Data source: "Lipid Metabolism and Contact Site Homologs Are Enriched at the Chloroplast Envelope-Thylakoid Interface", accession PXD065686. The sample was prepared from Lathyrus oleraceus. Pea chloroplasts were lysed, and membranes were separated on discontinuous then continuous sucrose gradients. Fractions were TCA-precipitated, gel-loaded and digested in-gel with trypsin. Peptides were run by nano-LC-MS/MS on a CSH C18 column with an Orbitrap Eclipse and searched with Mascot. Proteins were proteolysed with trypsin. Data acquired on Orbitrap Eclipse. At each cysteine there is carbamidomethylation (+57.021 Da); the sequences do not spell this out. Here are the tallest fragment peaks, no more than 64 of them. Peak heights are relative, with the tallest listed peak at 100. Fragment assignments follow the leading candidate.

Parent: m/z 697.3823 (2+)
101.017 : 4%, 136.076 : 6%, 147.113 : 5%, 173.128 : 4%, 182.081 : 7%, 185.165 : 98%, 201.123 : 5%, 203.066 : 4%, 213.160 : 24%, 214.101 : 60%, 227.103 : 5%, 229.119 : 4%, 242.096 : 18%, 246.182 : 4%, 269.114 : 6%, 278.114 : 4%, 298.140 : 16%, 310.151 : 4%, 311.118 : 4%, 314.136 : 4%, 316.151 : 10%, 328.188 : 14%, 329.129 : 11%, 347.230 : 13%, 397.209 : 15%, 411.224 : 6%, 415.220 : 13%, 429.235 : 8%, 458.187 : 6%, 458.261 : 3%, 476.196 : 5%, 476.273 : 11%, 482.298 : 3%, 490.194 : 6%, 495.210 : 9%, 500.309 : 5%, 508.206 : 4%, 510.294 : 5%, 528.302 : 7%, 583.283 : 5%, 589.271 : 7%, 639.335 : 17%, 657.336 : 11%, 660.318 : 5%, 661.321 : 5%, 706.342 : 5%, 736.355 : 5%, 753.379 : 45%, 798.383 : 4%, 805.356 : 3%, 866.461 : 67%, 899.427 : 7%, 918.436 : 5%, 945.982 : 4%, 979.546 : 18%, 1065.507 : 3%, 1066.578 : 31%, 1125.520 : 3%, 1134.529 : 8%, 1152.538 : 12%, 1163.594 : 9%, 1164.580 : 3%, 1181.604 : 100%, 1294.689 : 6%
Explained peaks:
ion	m/z
y10	1181.604
a2	185.165
y7	866.461
y6	753.379
y9	1066.578
b2	213.160
y8	979.546
y5	639.335
internal IDS-H2O	298.140
b4-H2O	397.209
b3	328.188
b4	415.220
y3	347.230
y4	476.273
internal IDS	316.151
y10-H2O	1163.594
internal IDSL	429.235
b5	528.302
y11	1294.689
immonium Y	136.076
b5-H2O	510.294
a5	500.309
y1	147.113
internal SL	201.123
y6-NH3	736.355
internal ID	229.119
internal NY	278.114
internal DS	203.066
internal SL-CO	173.128
y2	246.182
internal NYET	508.206
y4-H2O	458.261
y10-NH3	1164.580
Rank 1: VIDSLINYETVK
Est. probability: 0.99
PTMs: none
Formula: C63H104N14O21
Mass error: +0.0 ppm
Share of listed intensity explained: 70%
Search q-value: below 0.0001
Protein's organism: Pisum sativum